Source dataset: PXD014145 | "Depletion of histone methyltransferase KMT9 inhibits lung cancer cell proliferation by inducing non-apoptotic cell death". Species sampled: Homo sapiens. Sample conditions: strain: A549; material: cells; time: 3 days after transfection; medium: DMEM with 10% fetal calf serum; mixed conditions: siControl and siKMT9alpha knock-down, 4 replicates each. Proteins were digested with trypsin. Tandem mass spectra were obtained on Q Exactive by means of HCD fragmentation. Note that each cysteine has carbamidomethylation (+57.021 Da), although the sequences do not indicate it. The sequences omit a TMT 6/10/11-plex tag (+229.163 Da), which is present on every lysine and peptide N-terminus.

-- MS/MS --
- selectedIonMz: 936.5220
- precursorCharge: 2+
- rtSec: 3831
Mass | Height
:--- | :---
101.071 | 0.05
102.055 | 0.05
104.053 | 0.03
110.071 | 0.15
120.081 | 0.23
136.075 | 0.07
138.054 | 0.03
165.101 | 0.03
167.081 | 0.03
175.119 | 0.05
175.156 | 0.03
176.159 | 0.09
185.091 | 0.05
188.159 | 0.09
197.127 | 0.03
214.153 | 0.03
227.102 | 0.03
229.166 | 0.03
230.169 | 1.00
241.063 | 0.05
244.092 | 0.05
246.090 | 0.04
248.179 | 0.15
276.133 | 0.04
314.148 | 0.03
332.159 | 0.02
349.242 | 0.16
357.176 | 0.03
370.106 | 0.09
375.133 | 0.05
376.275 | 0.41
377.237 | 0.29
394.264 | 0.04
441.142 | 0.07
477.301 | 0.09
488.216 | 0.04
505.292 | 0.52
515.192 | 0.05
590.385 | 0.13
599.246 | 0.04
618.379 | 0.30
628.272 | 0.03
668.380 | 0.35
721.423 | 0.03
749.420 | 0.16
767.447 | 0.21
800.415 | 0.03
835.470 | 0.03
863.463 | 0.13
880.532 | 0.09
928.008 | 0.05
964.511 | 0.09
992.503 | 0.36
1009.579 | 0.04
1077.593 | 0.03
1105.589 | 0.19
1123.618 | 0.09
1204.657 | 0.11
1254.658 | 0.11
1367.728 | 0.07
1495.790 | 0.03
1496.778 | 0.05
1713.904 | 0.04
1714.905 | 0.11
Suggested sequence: FQIMNEIVYEK
Reliability: 99%
Elemental formula: C81[13C]8H140N16[15N]2O23S
Monoisotopic mass: 1871.0269 Da
Precursor error: +1.4 ppm
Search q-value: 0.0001
Precursor neutral mass: 1871.029 Da
Annotation:
tag ion	230.169
b2	505.292
y1	376.275
b6	992.503
y3	668.380
b3	618.379
b1	377.237
imm F	120.081
y4	767.447
b7	1105.589
b4	749.420
a1	349.242
b5	863.463
a3	590.385
b8	1204.657
y8	1254.658
a2	477.301
y7	1123.618
a6	964.511
y5	880.532
imm Y	136.075
b9	1367.728
imm Q	101.071
NE internal	244.092
parent-NH3++	928.008
imm E	102.055
MNE internal	375.133
IMNE internal	488.216
y6	1009.579
MN internal	246.090
NEI internal	357.176
a7	1077.593
imm M	104.053
a4	721.423
y10	1495.790
a5	835.470